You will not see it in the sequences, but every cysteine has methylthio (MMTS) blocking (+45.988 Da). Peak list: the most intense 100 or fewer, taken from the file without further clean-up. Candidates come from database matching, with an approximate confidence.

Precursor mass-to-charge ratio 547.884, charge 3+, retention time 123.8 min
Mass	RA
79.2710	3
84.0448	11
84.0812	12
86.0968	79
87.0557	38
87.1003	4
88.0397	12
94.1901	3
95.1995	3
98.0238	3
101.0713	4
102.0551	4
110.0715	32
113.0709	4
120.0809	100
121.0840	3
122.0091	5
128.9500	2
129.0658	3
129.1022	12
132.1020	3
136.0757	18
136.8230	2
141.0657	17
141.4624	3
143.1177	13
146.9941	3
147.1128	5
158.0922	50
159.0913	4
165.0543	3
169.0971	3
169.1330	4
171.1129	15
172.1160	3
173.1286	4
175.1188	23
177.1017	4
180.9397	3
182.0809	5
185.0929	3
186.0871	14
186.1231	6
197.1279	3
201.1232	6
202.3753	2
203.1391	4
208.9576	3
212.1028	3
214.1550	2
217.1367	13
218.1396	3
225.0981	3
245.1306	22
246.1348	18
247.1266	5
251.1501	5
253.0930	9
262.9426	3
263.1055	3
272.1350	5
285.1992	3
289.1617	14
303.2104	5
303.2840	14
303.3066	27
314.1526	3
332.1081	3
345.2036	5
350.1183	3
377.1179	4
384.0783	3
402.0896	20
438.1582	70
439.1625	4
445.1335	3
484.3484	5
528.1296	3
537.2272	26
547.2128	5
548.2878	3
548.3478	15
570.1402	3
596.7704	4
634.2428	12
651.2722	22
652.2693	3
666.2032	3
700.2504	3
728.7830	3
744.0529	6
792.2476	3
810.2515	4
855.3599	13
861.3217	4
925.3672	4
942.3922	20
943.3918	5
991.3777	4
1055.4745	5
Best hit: NACDHLSGFNVCNR
Estimated confidence: 99%
Mods: only the fixed ones; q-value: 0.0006; From protein: Splicing factor 3B subunit 6 (Sf3b6, P59708); Position in protein: 72-85; Protein's organism: Mus musculus; Neutral mass: 1640.630 Da
Fragment assignments:
| m/z | ion |
|---|---|
| 120.0809 | Imm-F |
| 86.0968 | Imm-L/I |
| 438.1582 | y3 |
| 158.0922 | a2 |
| 87.0557 | a1 |
| 110.0715 | Imm-H |
| 537.2272 | y4 |
| 175.1188 | y1 |
| 651.2722 | y5 |
| 402.0896 | int(CDH) |
| 942.3922 | y8 |
| 186.0871 | b2 |
| 289.1617 | y2 |
| 855.3599 | y7 |
| 88.0397 | Imm-D |
| 634.2428 | y5-NH3 |
| 253.0930 | int(DH) |
| 201.1232 | int(LS) |
| 251.1501 | int(HL) |
| 1055.4745 | y9 |
| 943.3918 | y8 iso1 |
| 272.1350 | y2-NH3 |
| 173.1286 | int(LS-CO) |
| 439.1625 | y3 iso1 |
| 596.7704 | y10++ |
| 87.1003 | Imm-L/I iso1 |
| 991.3777 | b9 |
| 925.3672 | y8-NH3 |
| 700.2504 | b6 |
| 728.7830 | y12++ |
| 225.0981 | int(DH-CO) |
| 570.1402 | b5-NH3 |
| 121.0840 | Imm-F iso1 |

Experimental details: Organism: Mus musculus. Conditions of this sample: strain: TSGFP trophoblast stem cell line; material: trophoblast stem cells; genotype: Tbl1x-3xFlag overexpression; treatment: PD0325901; dose: 3 µM; extract: anti-FLAG co-immunoprecipitation of nuclear extract, on-bead digest; method: Q Exactive HF. The digest was prepared with trypsin. Ion dissociation was performed by HCD.